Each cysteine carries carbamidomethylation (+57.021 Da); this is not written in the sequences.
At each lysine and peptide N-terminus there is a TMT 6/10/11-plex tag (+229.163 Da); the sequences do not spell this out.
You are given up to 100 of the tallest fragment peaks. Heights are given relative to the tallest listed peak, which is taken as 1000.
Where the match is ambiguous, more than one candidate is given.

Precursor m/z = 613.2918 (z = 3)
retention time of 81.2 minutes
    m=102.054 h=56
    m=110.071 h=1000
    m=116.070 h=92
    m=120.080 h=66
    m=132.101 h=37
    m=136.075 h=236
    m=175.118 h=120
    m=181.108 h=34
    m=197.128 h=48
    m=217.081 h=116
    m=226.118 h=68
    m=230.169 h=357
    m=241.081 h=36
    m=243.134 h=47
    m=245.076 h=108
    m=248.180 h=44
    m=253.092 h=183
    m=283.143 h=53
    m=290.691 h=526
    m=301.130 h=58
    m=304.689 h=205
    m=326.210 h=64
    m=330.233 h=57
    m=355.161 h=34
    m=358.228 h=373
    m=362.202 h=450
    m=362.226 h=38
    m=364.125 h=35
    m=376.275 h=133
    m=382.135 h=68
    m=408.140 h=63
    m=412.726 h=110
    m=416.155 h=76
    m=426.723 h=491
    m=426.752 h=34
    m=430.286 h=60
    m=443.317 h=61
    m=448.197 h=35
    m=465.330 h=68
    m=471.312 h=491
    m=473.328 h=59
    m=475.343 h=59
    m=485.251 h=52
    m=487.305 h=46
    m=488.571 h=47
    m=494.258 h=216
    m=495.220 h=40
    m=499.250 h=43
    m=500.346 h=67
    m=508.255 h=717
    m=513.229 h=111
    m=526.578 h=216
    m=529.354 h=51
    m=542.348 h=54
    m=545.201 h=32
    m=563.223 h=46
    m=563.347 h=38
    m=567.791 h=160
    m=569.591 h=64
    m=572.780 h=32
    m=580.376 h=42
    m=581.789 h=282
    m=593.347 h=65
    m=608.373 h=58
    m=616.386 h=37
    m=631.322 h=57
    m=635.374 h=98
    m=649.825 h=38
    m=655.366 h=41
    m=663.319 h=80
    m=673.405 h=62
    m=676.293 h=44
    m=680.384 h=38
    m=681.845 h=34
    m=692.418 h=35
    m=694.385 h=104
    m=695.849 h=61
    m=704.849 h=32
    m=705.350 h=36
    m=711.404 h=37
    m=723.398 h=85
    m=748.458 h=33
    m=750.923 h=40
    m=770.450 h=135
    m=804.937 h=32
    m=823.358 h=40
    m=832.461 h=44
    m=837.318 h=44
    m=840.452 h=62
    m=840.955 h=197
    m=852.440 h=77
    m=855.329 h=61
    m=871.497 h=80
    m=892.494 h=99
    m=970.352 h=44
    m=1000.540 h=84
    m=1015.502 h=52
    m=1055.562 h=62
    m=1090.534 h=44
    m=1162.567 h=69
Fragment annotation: {"y(1)": 132.101, "y(4)": 513.229, "y(5)": 676.293, "y(6)": 823.358, "b(1)": 358.228, "b(2)": 471.312, "b(3)": 608.373, "b(3)++": 304.689, "b(4)": 723.398, "b(4)++": 362.202, "b(5)": 852.440, "b(5)++": 426.723, "b(6)": 1015.502, "b(6)++": 508.255, "b(7)": 1162.567, "b(7)++": 581.789, "b(8)++": 663.319, "y(2)-H2O": 243.134, "y(4)-H2O": 495.220, "b(6)-H2O++": 499.250, "b(7)-H2O++": 572.780, "a(1)": 330.233, "a(2)": 443.317, "a(3)": 580.376, "DE-CO internal": 217.081, "DE internal": 245.076, "HD internal": 253.092, "YH internal": 301.130, "HDE-H2O internal": 364.125, "HDE internal": 382.135, "DEY internal": 408.140, "YHD internal": 416.155, "FYH internal": 448.197, "HDEY internal": 545.201, "FYHD internal": 563.223, "immonium E": 102.054, "immonium H": 110.071, "immonium F": 120.080, "immonium Y": 136.075, "tag ion": 230.169}
Call: QLHDEYFYHDEL, probability 99%
Formula: C82[13C]4H117N18[15N]O26 | Precursor mass error: +0.8 ppm | Bonds covered: 9 of 11 | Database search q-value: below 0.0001 | Order not fixed by the main ion series: H9-E11

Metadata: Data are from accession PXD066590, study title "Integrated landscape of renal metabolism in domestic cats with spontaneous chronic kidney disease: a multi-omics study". Derived from Felis catus. Recorded for this sample: material: kidney cortex. Proteins were cut into peptides with trypsin. The experiment used Orbitrap Fusion Lumos as its mass spectrometer.